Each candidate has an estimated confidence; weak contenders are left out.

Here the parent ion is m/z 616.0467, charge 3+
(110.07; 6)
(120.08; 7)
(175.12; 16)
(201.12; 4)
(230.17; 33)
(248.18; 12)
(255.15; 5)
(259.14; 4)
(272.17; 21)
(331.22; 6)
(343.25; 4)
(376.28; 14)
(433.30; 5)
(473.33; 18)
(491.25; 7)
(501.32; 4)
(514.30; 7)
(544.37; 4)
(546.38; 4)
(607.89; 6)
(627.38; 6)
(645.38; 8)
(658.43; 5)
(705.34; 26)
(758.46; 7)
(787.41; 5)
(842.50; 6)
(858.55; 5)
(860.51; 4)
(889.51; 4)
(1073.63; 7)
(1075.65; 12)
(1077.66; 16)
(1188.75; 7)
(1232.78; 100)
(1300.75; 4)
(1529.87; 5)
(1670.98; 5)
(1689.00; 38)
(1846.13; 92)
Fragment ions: y1 +K(tmt) = 376.28, y2 +G = 433.30, y3 +L = 546.38, b7 = 1300.75, p = 1846.13, tag ion = 230.17
Ranked matches:
1) (tmt)-DEELNK(tmt)LLGK(tmt) (toss-up, 45%)
Neutral mass: 1845.118 Da

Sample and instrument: The sample originates from Homo sapiens. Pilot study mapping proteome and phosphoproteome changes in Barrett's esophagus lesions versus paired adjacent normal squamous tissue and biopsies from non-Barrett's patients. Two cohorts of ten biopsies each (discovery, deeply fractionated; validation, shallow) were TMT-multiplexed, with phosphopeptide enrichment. Recorded for this sample: material: esophageal biopsy; multiplexed: Barrett's esophagus, paired adjacent normal and non-Barrett's control biopsies. The protein sample was treated with trypsin for digestion. The experiment used Q Exactive HF-X as its mass spectrometer. Processing: isotope clusters collapsed and converted to charge 1; other peaks left as measured.